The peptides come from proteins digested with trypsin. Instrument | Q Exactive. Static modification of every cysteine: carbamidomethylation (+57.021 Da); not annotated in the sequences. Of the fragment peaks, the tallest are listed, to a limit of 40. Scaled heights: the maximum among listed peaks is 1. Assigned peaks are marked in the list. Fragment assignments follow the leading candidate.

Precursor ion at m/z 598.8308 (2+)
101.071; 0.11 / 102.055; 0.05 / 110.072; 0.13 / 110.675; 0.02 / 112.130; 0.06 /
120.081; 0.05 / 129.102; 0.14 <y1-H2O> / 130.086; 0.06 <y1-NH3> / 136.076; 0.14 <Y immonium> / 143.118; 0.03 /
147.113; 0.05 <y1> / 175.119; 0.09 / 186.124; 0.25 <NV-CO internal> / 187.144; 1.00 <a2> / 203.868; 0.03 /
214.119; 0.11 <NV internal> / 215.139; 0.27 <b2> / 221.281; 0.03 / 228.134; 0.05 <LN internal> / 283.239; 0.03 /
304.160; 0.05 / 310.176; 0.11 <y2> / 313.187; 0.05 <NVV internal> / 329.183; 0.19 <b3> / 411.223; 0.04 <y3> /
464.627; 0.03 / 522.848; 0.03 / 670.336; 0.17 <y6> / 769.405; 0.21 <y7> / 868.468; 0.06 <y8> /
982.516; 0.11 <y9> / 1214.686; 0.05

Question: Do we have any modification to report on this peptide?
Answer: No modification to report.

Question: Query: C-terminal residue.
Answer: It is lysine (K).

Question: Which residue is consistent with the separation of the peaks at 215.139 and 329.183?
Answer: For a gap of 114.044, the match is asparagine (N), with residue mass 114.043.

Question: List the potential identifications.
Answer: TLNVVATSTYK
Estimated probability: 0.99
Competing matches: none

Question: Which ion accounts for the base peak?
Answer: At m/z 187.144: a2, corresponding to the first 2 residues (TL), charge 1+, minus CO.

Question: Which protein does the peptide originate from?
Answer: ABC transporter periplasmic substrate-binding protein (TPE_0248, S6A7V5, Treponema pedis), residues 70 to 80.